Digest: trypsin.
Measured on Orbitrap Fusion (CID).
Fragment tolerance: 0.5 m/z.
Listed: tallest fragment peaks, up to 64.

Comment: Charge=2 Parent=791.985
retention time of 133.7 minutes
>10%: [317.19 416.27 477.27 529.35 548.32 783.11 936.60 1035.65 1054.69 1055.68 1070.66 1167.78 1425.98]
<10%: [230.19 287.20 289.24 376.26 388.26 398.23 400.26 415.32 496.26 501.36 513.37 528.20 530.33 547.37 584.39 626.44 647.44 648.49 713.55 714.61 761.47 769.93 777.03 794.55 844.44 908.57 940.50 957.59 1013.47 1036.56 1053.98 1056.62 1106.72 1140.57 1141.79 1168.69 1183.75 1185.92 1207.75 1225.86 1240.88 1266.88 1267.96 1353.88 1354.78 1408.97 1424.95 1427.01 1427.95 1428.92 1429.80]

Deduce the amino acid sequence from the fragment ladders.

Neutral mass 1581.955 Da (precursor m/z 791.985, 2+).

Starting from water plus a proton (19.018), the y series reads from the C-terminus:
y1 376.26: +357.24 = K(+229.16)
y2 477.27: +101.01 = T
y3 548.32: +71.05 = A
y4 647.44: +99.12 = V
y5 794.55: +147.11 = F
y6 957.59: +163.04 = Y
y7 1054.69: +97.10 = P
y8 1167.78: +113.09 = L/I
y9 1266.88: +99.10 = V
Going from the last y ion to the whole peptide (MH+): 316.08 = S with the terminal +229.16

b ladder (N-terminus first), start = proton (1.007):
b1 317.19: +316.18 = S with the terminal +229.16
b2 416.27: +99.08 = V
b3 529.35: +113.08 = L/I
b4 626.44: +97.09 = P
b6 936.60: +310.16 = a gap, perhaps F + Y, or M(+15.99) + Y
b7 1035.65: +99.05 = V
b8 1106.72: +71.07 = A
b9 1207.75: +101.03 = T
How far from the last b ion to MH+ minus water? 357.20 = K(+229.16)

For the matched peptide, [TMT6plex]-SVLPYFVATK[TMT6plex], the calculated mass is 1581.954 Da. The ladders do not distinguish L from I.

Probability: 99%
Matched peaks: y1 (376.26), y2 (477.27), y3 (548.32), y4 (647.44), y5 (794.55), y6 (957.59), y7 (1054.69), y8 (1167.78), y9 (1266.88), b1 (317.19), b2 (416.27), b3 (529.35), b4 (626.44), b6 (936.60), b7 (1035.65), b8 (1106.72), b9 (1207.75), b2-H2O (398.23), a1 (289.24), a2 (388.26), a3 (501.36), a5 (761.47), a6 (908.57), prec-H2O^2 (783.11), y4 M+1 (648.49), y7 M+1 (1055.68), y8 M+1 (1168.69), y9 M+1 (1267.96)